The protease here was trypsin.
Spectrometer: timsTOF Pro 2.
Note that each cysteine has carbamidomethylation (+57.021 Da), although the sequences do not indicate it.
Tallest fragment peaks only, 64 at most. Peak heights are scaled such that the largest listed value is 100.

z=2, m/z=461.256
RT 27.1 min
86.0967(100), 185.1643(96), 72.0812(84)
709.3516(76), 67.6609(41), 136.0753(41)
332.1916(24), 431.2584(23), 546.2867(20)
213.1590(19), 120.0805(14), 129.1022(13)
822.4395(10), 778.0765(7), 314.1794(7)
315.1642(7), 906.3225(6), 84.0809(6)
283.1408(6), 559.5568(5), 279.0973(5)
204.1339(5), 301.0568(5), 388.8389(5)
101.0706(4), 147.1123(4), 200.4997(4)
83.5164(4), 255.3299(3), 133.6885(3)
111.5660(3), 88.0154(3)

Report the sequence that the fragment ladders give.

The neutral mass is 920.497 Da for the 2+ precursor at m/z 461.256.

From a start of water plus a proton (19.018), the y ions read from the C-terminal end:
y1 147.1123: +128.0945 = K
y2 204.1339: +57.0216 = G
y3 332.1916: +128.0577 = Q
y4 431.2584: +99.0668 = V
y5 546.2867: +115.0283 = D
y6 709.3516: +163.0649 = Y
y7 822.4395: +113.0879 = L/I
Beyond the last y ion, up to the whole peptide (MH+): 99.07 = V

Matched peptide: VLYDVQGK. Calculated mass: 920.497 Da. Note that the steps do not separate L from I.

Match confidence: 99%
Marked peaks:
147.11	y1+
204.13	y2+
332.19	y3+
431.26	y4+
546.29	y5+
709.35	y6+
822.44	y7+
213.16	b2+
129.10	y1-H2O+
314.18	y3-H2O+
315.16	y3-NH3+
185.16	a2+
279.10	YD internal
72.08	V immonium
84.08	K-NH3 immonium
86.10	L/I immonium
101.07	Q immonium
136.08	Y immonium